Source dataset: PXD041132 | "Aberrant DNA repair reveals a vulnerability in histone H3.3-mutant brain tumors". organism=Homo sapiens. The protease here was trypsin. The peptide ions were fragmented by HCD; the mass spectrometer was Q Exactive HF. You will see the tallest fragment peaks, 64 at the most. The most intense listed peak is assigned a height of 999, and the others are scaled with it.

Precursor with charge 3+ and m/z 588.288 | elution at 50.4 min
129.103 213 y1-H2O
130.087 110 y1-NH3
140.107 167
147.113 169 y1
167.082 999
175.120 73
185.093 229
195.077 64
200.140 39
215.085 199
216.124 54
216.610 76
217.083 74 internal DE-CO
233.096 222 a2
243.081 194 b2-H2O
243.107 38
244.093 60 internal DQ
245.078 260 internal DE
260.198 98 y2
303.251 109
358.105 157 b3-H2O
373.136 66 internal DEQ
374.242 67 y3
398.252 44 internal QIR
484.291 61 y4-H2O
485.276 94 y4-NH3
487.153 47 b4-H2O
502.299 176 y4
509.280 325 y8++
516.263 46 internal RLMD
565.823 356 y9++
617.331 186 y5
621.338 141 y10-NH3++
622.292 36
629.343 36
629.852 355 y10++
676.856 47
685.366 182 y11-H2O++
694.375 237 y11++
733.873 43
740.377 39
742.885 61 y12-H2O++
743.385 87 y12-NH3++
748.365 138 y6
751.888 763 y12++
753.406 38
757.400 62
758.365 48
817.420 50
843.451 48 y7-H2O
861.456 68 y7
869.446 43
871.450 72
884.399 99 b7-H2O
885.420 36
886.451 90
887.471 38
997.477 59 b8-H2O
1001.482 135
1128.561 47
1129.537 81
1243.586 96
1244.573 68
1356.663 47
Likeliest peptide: EMDEQIRLMDQNLK
Confidence: near certain, 99%
Alternatives: nothing close
Modified residues: none | Elemental formula: C72H123N21O26S2 | Order not fixed by the main ion series: E1-M2